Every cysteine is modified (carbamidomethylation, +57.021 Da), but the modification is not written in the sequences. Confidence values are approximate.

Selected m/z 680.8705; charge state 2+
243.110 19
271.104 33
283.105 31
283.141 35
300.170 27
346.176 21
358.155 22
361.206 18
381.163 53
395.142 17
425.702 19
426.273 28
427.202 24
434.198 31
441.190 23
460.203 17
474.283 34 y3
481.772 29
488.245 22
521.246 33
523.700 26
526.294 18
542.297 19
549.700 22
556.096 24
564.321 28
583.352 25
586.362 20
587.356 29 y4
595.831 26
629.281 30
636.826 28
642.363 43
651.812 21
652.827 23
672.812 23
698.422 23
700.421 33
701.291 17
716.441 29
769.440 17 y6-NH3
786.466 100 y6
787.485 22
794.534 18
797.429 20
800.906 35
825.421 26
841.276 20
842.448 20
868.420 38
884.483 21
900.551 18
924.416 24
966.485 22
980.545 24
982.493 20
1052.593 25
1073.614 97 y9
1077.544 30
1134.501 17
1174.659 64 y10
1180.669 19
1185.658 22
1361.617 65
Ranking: {"WTSSIAQLLWR": "99%"}
Monoisotopic mass: 1359.7299 Da; Mass error: -2.6 ppm; Cleavages seen: 5 of 10; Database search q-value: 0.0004; Measured neutral mass: 1359.726 Da

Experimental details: Source species: Homo sapiens. The sample was digested using trypsin. The mass spectrometer used for acquisition was timsTOF Pro. Processing: isotope clusters collapsed and converted to charge 1; other peaks left as measured.